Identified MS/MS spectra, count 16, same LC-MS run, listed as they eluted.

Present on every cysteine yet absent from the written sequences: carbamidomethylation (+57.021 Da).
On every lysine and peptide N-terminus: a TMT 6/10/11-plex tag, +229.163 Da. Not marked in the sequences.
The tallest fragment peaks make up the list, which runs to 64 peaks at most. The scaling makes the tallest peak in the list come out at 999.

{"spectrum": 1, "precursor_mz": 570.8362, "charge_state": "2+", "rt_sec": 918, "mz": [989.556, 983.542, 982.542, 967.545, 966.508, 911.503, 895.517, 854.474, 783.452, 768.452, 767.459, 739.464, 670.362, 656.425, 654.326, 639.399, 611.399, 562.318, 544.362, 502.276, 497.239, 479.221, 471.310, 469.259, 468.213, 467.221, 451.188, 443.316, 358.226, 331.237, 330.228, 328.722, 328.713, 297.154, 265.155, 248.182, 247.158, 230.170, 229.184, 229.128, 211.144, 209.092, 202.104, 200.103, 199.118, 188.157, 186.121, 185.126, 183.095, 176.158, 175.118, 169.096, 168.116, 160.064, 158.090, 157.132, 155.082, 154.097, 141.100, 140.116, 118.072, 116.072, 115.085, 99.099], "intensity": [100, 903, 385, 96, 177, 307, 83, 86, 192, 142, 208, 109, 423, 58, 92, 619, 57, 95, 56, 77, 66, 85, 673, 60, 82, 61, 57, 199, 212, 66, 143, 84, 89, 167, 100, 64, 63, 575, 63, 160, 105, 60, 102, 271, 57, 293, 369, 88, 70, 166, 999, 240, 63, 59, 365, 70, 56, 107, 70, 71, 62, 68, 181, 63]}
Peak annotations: 175.118 [y1 +R]; 502.276 [y4 +QQA]; 670.362 [y6 +PA]; 783.452 [y7 +L]; 854.474 [y8 +A]; 358.226 [b2 +GA]; 471.310 [b3 +L]; 639.399 [b5 +PA]; 767.459 [b6 +Q]; 895.517 [b7 +Q]; 158.090 [y1-NH3]; 229.128 [y2-NH3]; 330.228 [a2]; 443.316 [a3]; 739.464 [a6]; 562.318 [precursor-NH3 2+]; 297.154 [PAQ internal]; 230.170 [tag ion]
Proposed sequence: GALPAQQAR (prob. 0.99)

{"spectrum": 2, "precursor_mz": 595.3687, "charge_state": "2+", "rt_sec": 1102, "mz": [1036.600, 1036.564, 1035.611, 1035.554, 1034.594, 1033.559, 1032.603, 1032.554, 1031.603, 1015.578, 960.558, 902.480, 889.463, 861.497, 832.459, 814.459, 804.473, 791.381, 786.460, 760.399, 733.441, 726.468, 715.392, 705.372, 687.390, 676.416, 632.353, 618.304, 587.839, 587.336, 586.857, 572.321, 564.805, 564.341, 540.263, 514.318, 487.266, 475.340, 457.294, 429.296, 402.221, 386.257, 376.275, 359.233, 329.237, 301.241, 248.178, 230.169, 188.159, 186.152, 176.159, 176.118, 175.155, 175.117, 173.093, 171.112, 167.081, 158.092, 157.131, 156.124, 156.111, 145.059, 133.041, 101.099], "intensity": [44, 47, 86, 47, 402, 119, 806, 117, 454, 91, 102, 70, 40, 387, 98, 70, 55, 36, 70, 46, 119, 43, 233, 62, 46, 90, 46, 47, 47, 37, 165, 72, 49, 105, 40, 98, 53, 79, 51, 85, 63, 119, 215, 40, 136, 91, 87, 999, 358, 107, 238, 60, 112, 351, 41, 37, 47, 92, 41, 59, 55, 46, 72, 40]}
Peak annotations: 376.275 [y1 +K]; 475.340 [y2 +V]; 676.416 [y4 +SN]; 733.441 [y5 +G]; 804.473 [y6 +A]; 861.497 [y7 +G]; 329.237 [b1 +V]; 386.257 [b2 +G]; 457.294 [b3 +A]; 514.318 [b4 +G]; 715.392 [b6 +SN]; 814.459 [b7 +V]; 786.460 [y6-H2O]; 301.241 [a1]; 429.296 [a3]; 586.857 [precursor-NH3 2+]; 230.169 [tag ion]
Proposed sequence: VGAGSNVK (prob. 0.99)

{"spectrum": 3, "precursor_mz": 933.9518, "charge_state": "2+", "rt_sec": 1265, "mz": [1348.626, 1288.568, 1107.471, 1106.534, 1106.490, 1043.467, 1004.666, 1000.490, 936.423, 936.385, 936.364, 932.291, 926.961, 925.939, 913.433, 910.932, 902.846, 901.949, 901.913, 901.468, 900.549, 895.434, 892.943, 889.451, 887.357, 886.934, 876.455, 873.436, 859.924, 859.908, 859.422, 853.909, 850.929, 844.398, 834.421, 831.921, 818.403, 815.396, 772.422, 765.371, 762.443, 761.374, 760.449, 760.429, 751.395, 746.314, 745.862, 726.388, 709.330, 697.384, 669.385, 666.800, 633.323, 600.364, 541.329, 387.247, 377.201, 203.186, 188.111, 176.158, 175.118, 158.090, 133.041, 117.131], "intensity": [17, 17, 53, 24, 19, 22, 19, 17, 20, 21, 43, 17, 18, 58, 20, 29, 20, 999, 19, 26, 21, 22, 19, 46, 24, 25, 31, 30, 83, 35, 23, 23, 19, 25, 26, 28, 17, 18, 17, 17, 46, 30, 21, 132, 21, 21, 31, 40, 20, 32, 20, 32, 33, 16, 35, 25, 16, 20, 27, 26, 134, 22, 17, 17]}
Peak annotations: 175.118 [y1 +R]; 760.429 [y7]; 1106.534 [y10 +ACD]; 745.862 [y13 2+ +QQQ]; 377.201 [b1 +M[+15.9949]]; 633.323 [b3 +QQ]; 761.374 [b4 +Q]; 1107.471 [b7 +ACD]; 1348.626 [b9 +QL]; 158.090 [y1-NH3]; 697.384 [b4-CH4SO]; 815.396 [b5-NH3]; 901.949 [precursor-CH4SO 2+]; 133.041 [immonium C(cam)]
Proposed sequence: M[+15.9949]QQQACDQLSASVR (prob. 0.90)

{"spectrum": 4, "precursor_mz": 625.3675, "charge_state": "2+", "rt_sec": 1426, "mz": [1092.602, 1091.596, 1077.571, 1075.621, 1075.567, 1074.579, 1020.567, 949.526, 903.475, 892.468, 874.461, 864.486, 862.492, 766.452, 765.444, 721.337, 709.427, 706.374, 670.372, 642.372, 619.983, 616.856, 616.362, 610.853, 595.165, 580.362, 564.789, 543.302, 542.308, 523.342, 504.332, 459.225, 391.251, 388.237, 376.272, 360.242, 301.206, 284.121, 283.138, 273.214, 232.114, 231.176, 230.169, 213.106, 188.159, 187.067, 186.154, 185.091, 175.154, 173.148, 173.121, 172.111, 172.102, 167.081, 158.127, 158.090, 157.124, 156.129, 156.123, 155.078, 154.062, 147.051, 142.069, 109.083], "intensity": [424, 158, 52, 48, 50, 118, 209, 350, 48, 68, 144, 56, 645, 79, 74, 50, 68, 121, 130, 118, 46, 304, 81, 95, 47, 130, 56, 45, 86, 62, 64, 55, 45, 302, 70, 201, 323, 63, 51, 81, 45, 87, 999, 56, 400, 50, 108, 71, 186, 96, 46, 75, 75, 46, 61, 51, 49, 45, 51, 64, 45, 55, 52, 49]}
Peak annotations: 376.272 [y1 +K]; 523.342 [y2 +F]; 580.362 [y3 +G]; 765.444 [y5 +GQ]; 862.492 [y6 +P]; 949.526 [y7 +S]; 301.206 [b1 +A]; 388.237 [b2 +S]; 542.308 [b4 +PG]; 670.372 [b5 +Q]; 874.461 [b7 +GF]; 273.214 [a1]; 360.242 [a2]; 642.372 [a5]; 616.362 [precursor-H2O 2+]; 616.856 [precursor-NH3 2+]; 283.138 [PGQ internal]; 230.169 [tag ion]
Proposed sequence: ASPGQGFK (prob. 0.99)

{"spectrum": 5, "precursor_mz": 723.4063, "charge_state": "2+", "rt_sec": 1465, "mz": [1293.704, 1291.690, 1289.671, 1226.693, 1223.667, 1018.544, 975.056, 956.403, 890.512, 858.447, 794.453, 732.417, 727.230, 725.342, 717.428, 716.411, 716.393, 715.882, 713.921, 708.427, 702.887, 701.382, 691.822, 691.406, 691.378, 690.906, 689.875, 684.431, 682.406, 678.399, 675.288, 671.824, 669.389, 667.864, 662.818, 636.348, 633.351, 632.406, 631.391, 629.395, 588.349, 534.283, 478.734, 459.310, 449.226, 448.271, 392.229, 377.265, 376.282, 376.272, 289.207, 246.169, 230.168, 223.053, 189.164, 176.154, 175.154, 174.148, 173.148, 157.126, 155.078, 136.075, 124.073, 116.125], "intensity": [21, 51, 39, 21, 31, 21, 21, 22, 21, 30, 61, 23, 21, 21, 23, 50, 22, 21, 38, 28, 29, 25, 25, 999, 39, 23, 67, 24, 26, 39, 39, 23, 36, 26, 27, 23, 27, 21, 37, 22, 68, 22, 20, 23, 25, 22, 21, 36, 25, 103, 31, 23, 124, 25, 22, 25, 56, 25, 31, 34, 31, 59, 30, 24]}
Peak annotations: 376.272 [y1 +K]; 858.447 [y5]; 588.349 [b4]; 459.310 [y2-H2O]; 289.207 [a1]; 691.406 [precursor-CH4SO 2+]; 136.075 [immonium Y]; 230.168 [tag ion]
Proposed sequence: SGTIYAM[+15.9949]TK (prob. 0.90)

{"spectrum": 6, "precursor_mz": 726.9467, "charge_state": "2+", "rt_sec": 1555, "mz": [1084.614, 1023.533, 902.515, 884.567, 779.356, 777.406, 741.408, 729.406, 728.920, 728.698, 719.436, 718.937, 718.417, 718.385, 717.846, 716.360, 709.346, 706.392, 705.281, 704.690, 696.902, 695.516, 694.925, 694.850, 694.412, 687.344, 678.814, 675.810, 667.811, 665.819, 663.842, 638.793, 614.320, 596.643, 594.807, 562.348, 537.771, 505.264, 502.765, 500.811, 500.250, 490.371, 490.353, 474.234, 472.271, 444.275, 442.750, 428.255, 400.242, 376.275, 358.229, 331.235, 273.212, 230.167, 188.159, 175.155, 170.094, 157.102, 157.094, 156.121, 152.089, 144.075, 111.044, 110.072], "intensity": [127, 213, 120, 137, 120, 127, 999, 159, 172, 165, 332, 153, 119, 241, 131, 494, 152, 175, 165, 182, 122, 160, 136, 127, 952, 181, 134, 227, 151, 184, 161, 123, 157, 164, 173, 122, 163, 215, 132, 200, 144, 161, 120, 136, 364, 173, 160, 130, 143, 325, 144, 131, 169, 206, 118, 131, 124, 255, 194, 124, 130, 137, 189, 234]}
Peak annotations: 376.275 [y1 +K]; 884.567 [y7]; 472.271 [b2 +NQ]; 444.275 [a2]
Proposed sequence: NQPPVAGAIK (prob. 0.90)

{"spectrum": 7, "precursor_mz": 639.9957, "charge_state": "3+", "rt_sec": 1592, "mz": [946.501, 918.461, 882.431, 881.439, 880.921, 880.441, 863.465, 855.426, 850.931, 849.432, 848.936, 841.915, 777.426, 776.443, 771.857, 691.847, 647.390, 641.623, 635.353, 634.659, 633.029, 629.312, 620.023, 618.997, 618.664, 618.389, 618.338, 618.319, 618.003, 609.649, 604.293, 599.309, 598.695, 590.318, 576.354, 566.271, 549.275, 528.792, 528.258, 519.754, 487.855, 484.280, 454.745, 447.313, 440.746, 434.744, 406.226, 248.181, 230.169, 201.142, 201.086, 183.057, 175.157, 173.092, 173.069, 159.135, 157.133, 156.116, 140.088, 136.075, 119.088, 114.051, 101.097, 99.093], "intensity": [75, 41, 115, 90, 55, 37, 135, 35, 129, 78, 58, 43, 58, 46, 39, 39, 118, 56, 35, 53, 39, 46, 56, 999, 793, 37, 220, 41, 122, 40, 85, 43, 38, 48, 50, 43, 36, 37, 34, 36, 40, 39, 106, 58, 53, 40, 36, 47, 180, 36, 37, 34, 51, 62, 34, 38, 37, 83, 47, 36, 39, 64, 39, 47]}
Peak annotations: 447.313 [y2 +AK]; 576.354 [y3 +E]; 647.390 [y4 +A]; 863.465 [y6 +SE]; 454.745 [b5 2+]; 528.258 [b6 2+ +M[+15.9949]]; 771.857 [b11 2+]; 946.501 [y7-CH4SO]; 519.754 [b6-NH3 2+]; 618.664 [precursor-CH4SO 3+]; 136.075 [immonium Y]; 230.169 [tag ion]; 618.997 [precursor-CH4SO 3+ 13C]
Proposed sequence: YFRPDM[+15.9949]SEAEAK (prob. 0.90)

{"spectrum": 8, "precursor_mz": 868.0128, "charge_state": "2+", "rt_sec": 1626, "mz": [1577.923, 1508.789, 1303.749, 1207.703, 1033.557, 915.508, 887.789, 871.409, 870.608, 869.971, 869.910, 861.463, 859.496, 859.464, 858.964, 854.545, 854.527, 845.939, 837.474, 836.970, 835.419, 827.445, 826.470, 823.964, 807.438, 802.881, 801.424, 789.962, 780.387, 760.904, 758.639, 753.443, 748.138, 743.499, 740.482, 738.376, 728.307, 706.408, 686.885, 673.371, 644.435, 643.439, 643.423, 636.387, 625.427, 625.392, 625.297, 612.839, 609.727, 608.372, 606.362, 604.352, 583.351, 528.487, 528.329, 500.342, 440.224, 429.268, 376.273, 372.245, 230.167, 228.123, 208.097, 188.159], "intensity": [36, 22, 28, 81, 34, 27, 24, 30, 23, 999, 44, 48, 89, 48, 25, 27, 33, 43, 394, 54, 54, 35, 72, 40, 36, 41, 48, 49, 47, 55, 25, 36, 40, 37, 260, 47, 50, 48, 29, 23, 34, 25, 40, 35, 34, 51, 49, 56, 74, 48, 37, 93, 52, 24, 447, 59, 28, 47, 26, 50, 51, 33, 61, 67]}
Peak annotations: 376.273 [y1 +K]; 643.439 [y4 +PLG]; 740.482 [y5 +P]; 854.527 [y6 +N]; 1207.703 [y9 +PQQ]; 604.352 [y9 2+]; 372.245 [b2 +AA]; 429.268 [b3 +G]; 528.329 [b4 +V]; 625.392 [b5 +P]; 753.443 [b6 +Q]; 500.342 [a4]; 859.496 [precursor-NH3 2+]
Proposed sequence: AAGVPQQNPPLGK (prob. 0.99)

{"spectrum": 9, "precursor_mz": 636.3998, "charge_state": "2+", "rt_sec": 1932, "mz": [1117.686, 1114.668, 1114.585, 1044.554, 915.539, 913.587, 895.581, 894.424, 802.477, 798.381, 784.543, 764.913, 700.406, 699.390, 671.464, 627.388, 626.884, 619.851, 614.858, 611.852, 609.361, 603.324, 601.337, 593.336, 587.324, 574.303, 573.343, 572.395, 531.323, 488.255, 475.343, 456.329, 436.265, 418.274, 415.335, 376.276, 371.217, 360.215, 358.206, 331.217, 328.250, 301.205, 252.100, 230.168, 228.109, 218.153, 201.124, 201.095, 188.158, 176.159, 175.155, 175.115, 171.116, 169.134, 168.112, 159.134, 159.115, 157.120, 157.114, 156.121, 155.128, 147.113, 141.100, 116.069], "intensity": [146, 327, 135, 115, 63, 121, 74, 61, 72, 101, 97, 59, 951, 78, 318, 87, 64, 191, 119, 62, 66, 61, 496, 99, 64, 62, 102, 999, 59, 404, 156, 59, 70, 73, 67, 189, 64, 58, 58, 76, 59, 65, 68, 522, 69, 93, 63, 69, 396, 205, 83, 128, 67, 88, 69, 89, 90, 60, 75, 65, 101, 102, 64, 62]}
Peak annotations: 376.276 [y1 +K]; 475.343 [y2 +V]; 572.395 [y3 +P]; 671.464 [y4 +V]; 784.543 [y5 +I]; 913.587 [y6 +E]; 488.255 [b2 +EE]; 601.337 [b3 +I]; 700.406 [b4 +V]; 895.581 [y6-H2O]; 331.217 [a1]; 573.343 [a3]; 230.168 [tag ion]
Proposed sequence: EEIVPVK (prob. 0.99)

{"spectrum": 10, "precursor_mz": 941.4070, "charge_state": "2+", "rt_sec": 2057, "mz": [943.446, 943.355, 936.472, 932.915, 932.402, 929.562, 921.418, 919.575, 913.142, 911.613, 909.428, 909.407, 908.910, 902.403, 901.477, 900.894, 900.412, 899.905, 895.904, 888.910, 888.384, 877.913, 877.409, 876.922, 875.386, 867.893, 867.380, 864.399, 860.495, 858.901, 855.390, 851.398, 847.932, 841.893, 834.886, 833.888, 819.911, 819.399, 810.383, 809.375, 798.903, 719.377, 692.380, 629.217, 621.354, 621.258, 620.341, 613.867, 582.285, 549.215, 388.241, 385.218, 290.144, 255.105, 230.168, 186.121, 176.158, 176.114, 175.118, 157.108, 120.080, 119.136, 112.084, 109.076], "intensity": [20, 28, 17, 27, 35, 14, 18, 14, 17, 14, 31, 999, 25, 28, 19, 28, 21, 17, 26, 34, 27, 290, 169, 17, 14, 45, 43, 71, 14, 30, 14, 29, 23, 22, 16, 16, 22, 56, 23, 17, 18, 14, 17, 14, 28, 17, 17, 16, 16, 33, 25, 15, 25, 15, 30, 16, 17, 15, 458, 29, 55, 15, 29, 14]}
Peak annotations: 175.118 [y1 +R]; 290.144 [y2 +D]; 388.241 [b2 +GT]; 809.375 [b5 +NFC]; 157.108 [y1-H2O]; 909.407 [precursor-CH4SO 2+]; 932.402 [precursor-H2O 2+]; 932.915 [precursor-NH3 2+]; 120.080 [immonium F]; 230.168 [tag ion]
Proposed sequence: GTNFCM[+15.9949]M[+15.9949]NVFEDR (prob. 0.90)

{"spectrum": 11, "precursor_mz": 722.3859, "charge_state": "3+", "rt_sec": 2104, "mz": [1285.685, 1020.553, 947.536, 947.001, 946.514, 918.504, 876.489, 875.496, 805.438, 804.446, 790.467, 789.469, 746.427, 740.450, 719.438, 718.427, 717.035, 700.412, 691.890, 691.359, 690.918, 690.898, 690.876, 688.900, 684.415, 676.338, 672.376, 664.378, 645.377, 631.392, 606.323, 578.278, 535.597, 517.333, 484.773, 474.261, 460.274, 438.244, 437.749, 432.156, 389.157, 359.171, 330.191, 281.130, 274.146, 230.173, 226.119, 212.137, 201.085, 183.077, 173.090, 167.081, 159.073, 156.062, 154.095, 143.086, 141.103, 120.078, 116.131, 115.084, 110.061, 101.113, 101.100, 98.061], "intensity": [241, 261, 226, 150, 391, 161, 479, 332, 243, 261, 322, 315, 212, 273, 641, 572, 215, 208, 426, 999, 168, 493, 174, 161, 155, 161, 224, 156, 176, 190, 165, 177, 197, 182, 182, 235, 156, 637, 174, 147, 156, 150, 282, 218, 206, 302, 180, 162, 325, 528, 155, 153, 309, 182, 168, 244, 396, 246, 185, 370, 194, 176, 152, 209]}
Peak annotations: 631.392 [y4]; 718.427 [y5 +S]; 789.469 [y6 +A]; 918.504 [y7 +E]; 578.278 [b3 +M[+15.9949]SN]; 691.359 [b4 +L]; 804.446 [b5 +L]; 875.496 [b6 +A]; 946.514 [b7 +A]; 159.073 [y2-H2O]; 700.412 [y5-H2O]; 740.450 [b5-CH4SO]; 645.377 [EASK internal]; 790.467 [y6 13C]
Proposed sequence: M[+15.9949]SNLLAAEATEASKPAS (prob. 0.99)

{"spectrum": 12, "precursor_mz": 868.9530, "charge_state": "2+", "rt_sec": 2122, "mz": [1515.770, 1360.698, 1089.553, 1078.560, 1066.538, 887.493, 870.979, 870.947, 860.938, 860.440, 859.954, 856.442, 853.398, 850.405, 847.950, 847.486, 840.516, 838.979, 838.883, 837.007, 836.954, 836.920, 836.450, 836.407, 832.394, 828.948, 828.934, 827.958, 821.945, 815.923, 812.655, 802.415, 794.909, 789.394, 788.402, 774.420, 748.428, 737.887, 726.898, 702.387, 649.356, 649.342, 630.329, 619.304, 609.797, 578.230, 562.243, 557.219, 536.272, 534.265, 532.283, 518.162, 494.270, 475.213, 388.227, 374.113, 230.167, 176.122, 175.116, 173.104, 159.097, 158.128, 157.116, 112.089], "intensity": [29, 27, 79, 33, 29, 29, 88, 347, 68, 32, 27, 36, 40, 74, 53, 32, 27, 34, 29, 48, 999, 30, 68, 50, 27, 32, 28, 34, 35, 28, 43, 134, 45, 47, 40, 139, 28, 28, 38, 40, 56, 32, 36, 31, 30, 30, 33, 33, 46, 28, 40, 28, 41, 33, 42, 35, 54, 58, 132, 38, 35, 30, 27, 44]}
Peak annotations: 175.116 [y1 +R]; 388.227 [y3 +VN]; 850.405 [y7]; 532.283 [b3 +SNT]; 774.420 [b5 +EL]; 887.493 [b6 +L]; 1089.553 [b8 +SD]; 832.394 [y7-H2O]; 836.954 [precursor-CH4SO 2+]; 859.954 [precursor-H2O 2+]; 860.440 [precursor-NH3 2+]; 230.167 [tag ion]
Proposed sequence: SNTELLSDM[+15.9949]LVNR (prob. 0.99)

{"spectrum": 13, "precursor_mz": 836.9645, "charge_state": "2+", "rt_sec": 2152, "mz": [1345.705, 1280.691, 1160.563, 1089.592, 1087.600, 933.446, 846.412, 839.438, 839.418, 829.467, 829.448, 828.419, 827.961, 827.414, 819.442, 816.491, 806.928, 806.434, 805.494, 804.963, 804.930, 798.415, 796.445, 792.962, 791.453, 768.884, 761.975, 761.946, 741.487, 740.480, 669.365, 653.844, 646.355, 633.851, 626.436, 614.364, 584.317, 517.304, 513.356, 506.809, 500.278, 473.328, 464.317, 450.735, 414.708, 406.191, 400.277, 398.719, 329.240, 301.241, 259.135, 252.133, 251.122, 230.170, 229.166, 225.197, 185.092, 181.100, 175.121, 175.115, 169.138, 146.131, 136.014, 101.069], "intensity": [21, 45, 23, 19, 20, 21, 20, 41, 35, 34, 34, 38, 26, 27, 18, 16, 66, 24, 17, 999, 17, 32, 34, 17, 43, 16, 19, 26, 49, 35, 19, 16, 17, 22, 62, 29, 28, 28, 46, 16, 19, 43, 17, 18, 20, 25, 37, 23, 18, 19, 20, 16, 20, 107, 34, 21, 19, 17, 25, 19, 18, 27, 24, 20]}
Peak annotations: 175.121 [y1 +R]; 933.446 [y8]; 1160.563 [y10 +LN]; 329.240 [b1 +V]; 400.277 [b2 +A]; 513.356 [b3 +L]; 626.436 [b4 +L]; 740.480 [b5 +N]; 1087.600 [b8 +AEM[+15.9949]]; 669.365 [y6-CH4SO]; 798.415 [y7-CH4SO]; 1280.691 [y12-CH4SO]; 301.241 [a1]; 804.963 [precursor-CH4SO 2+]; 827.961 [precursor-H2O 2+]; 230.170 [tag ion]
Proposed sequence: VALLNAEM[+15.9949]PVNTR (prob. 0.90)

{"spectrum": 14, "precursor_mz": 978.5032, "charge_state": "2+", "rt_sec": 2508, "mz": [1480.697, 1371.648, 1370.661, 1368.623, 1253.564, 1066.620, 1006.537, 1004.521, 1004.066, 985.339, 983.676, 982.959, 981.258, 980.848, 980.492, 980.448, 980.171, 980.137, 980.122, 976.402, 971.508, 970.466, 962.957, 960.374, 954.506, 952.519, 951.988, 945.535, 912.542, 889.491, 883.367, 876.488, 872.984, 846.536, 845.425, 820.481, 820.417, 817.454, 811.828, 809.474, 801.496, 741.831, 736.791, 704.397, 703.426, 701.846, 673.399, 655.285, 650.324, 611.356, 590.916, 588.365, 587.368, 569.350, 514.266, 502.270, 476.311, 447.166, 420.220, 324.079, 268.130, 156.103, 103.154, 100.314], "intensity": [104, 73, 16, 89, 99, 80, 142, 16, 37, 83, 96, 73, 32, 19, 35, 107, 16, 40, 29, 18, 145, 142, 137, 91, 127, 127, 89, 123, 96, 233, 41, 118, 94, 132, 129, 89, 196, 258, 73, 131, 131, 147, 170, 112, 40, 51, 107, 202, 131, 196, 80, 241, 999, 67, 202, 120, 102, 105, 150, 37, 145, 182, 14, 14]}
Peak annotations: 587.368 [y3 +PNK]; 1253.564 [y9]; 1480.697 [y11 +NI]; 476.311 [b2 +FV]; 703.426 [b4 +NI]; 889.491 [b6 +AD]; 1004.521 [b7 +D]
Proposed sequence: FVNIADDSYDPNK (prob. 0.90)

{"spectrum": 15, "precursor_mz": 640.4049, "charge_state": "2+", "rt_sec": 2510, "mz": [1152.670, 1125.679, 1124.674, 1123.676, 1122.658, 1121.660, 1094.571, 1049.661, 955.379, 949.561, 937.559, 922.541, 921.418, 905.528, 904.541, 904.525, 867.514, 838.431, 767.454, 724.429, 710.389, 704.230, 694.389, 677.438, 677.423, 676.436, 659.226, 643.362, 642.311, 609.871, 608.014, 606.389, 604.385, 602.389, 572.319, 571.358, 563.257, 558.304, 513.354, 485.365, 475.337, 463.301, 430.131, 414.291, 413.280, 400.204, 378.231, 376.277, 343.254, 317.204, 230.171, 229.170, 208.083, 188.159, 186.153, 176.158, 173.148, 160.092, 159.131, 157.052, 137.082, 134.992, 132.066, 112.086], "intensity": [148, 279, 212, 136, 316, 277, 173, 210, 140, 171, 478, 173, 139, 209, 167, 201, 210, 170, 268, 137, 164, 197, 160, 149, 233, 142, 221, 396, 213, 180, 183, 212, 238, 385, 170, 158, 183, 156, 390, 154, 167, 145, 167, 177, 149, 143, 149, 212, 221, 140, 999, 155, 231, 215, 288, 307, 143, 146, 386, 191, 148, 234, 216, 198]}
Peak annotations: 376.277 [y1 +K]; 604.385 [y3 +DL]; 767.454 [y4 +Y]; 937.559 [y6 +AV]; 343.254 [b1 +L]; 414.291 [b2 +A]; 513.354 [b3 +V]; 676.436 [b4 +Y]; 904.541 [b6 +DL]; 485.365 [a3]; 230.171 [tag ion]
Proposed sequence: LAVYDLK (prob. 0.90)

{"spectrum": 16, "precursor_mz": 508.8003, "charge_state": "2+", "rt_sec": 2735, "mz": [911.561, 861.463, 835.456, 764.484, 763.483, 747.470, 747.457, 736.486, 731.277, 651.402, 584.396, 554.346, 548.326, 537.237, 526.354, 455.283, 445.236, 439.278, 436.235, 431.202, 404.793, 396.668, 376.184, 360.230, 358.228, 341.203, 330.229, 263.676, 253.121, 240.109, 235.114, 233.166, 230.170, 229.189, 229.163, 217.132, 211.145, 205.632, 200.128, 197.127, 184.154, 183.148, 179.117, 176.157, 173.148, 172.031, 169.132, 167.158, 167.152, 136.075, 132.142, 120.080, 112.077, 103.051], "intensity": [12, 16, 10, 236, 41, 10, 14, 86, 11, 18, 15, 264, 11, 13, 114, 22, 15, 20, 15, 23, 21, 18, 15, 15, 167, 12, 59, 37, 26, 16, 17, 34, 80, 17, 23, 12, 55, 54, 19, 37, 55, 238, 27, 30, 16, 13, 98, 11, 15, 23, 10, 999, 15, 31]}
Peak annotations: 253.121 [y2 +FS]; 358.228 [b1 +Q]; 455.283 [b2 +P]; 554.346 [b3 +V]; 651.402 [b4 +P]; 764.484 [b5 +L]; 911.561 [b6 +F]; 445.236 [y4-H2O]; 747.457 [b5-NH3]; 330.229 [a1]; 526.354 [a3]; 169.132 [PV-CO internal]; 183.148 [PL-CO internal]; 197.127 [PV internal]; 211.145 [PL internal]; 120.080 [immonium F]; 230.170 [tag ion]
Proposed sequence: QPVPLFS (prob. 0.98)

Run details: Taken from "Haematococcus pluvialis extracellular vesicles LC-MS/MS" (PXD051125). EVs isolated from culture medium; proteins extracted with an exosome protein kit, reduced with DTT, alkylated with iodoacetamide, trypsin digested, C18 desalted, TMT labelled, HPLC fractionated, LC-MS/MS, MaxQuant. Conditions of this sample: organism: Haematococcus pluvialis; material: extracellular vesicles from culture medium; treatment: high light (350 µmol/m2/s) and sodium acetate (45 mM) stress; extract: exosome protein extraction kit, tryptic peptides; method: TMT labelling, HPLC fractionation, LC-MS/MS. For digestion, trypsin was used.